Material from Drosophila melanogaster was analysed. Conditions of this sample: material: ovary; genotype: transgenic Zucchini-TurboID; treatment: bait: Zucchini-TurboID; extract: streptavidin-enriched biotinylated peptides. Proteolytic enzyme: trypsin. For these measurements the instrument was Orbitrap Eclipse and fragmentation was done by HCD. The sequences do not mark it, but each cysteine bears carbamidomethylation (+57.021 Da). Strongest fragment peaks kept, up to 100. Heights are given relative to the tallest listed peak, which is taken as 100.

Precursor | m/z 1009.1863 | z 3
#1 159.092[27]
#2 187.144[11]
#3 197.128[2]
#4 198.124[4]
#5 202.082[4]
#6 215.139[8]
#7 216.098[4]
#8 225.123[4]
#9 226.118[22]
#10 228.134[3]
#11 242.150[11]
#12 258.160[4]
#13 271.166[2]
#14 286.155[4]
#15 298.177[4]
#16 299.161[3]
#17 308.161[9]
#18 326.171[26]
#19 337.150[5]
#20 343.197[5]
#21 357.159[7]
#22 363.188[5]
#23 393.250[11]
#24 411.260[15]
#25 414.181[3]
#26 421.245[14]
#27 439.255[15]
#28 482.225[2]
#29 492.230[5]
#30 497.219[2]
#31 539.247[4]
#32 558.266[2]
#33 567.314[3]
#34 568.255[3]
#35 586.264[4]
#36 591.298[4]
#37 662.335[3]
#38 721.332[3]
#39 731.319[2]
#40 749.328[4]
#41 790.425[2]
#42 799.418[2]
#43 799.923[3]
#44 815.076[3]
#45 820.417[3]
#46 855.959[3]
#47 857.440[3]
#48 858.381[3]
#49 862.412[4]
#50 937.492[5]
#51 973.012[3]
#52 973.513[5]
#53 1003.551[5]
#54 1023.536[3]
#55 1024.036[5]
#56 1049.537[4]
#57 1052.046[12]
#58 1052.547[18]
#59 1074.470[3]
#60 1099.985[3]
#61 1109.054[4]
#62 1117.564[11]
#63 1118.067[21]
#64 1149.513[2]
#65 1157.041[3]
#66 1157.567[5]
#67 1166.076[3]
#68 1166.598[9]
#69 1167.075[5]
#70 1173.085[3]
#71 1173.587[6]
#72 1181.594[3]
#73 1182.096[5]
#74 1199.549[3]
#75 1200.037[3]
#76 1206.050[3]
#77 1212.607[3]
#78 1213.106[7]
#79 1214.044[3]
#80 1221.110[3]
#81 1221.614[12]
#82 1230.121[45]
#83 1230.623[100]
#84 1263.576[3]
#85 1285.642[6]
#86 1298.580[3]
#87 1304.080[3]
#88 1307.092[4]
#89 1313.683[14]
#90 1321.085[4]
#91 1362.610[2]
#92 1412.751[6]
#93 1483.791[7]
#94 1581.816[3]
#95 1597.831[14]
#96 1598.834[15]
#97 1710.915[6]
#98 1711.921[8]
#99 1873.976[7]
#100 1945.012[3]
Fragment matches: 363.19 -> y(3) +SEK | 492.23 -> y(4) +E | 591.30 -> y(5) +V | 662.34 -> y(6) +A | 790.43 -> y(7) +K | 1003.55 -> y(9) +GR | 1313.68 -> y(11) +FY | 1412.75 -> y(12) +V | 1483.79 -> y(13) +A | 1597.83 -> y(14) +N | 799.42 -> y(14)^2 | 1710.92 -> y(15) +I | 855.96 -> y(15)^2 | 1873.98 -> y(16) +Y | 937.49 -> y(16)^2 | 1945.01 -> y(17) +A | 973.01 -> y(17)^2 | 1023.54 -> y(18)^2 +T | 1052.05 -> y(19)^2 +G | 1117.56 -> y(20)^2 +M | 1181.59 -> y(21)^2 +Q | 1230.12 -> y(22)^2 +P | 225.12 -> b(2) +[Gln->pyro-Glu]-QL | 326.17 -> b(3) +T | 439.26 -> b(4) +L | 567.31 -> b(5) +Q | 1109.05 -> y(20)-NH3^2 | 1173.09 -> y(21)-NH3^2 | 1221.11 -> y(22)-H2O^2 | 1221.61 -> y(22)-NH3^2 | 1285.64 -> y(23)-NH3^2 | 308.16 -> b(3)-H2O | 421.25 -> b(4)-H2O | 197.13 -> a(2) | 298.18 -> a(3) | 411.26 -> a(4) | 343.20 -> internal-TLQ | 357.16 -> internal-PQM | 414.18 -> internal-PQMG | 586.26 -> internal-PQMGTA | 799.92 -> y(14)^2+i | 973.51 -> y(17)^2+i | 1024.04 -> y(18)^2+i | 1052.55 -> y(19)^2+i | 1118.07 -> y(20)^2+i | 1173.59 -> y(21)-NH3^2+i | 1182.10 -> y(21)^2+i | 1230.62 -> y(22)^2+i | 1598.83 -> y(14)+i | 1711.92 -> y(15)+i
Putative peptide: [Gln->pyro-Glu]-QLTLQPQMGTAYINAVFYGRKAVESEK
Confidence: very high
Mass error: -0.3 ppm
Bond coverage: 21 of 26
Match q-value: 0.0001
Measured neutral mass: 3024.537 Da
Order not shown by the fragments: Q1-L2, F17-Y18, G19-R20, S25-K27